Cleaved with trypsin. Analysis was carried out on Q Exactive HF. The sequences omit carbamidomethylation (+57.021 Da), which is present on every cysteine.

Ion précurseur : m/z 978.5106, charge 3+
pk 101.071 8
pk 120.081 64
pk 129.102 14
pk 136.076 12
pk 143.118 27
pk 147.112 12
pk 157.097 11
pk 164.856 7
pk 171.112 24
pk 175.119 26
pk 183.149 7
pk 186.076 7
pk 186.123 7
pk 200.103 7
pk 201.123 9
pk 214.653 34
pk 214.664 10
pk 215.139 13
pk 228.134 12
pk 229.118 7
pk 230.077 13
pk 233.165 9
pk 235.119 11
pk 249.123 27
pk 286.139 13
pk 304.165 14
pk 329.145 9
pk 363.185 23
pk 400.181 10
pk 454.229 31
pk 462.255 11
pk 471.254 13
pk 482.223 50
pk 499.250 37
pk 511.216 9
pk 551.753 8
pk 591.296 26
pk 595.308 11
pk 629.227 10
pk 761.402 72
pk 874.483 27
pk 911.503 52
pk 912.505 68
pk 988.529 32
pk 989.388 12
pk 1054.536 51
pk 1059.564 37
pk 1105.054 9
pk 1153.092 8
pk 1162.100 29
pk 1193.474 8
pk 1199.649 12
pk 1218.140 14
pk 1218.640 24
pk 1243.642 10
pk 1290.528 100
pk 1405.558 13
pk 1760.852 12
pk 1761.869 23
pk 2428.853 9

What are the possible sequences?
GLDNVILTPHIGGSTAEAQANIGLEVSEK (0.99)

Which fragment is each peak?
Imm-Q at 101.071, y1-18 at 129.102, a2 at 143.118, y1 at 147.112, b2 at 171.112, int(IGG) at 228.134, b3 at 286.139, int(DNV) at 329.145, y3 at 363.185, b4 at 400.181, y4 at 462.255, a5 at 471.254, b5-17 at 482.223, b5 at 499.250, y5 at 591.296, b6-17 at 595.308, y7 at 761.402, y8 at 874.483, y9 at 988.529, y21^2+ at 1054.536, y10 at 1059.564, y22^2+ at 1105.054, y23-17^2+ at 1153.092, y24^2+ at 1218.140, y24^2+ isotope at 1218.640, y18 at 1760.852, y18 isotope at 1761.869